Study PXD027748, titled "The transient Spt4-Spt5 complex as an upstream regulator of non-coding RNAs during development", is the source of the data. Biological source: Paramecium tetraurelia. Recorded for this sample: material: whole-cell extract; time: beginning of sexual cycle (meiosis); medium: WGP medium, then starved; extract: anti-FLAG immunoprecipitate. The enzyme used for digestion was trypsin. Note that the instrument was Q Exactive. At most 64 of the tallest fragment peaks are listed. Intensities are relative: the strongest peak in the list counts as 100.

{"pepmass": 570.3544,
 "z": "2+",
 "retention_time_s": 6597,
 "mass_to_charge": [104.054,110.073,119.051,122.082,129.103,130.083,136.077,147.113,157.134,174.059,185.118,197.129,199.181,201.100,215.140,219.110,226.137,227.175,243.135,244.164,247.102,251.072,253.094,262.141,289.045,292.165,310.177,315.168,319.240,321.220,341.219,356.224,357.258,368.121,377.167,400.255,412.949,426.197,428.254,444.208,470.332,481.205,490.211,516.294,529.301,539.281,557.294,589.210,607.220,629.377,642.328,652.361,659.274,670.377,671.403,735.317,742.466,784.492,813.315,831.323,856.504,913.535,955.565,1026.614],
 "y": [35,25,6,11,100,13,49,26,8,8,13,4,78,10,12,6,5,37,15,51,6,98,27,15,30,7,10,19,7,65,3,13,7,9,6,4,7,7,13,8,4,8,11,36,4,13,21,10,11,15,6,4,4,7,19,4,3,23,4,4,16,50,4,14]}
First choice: ILEISNLLPK (very strong)
Monoisotopic mass: 1138.6962 Da
Cleavages seen: 7 of 9
Protein's organism: Paramecium tetraurelia
Fragment annotation: {"129.103": "y1-H2O", "147.113": "y1", "199.181": "a2", "227.175": "b2", "244.164": "y2", "315.168": "internal ISN", "341.219": "internal NLL", "356.224": "b3", "444.208": "internal EISN", "470.332": "y4", "652.361": "b6-H2O", "670.377": "b6", "671.403": "y6", "784.492": "y7", "913.535": "y8", "1026.614": "y9"}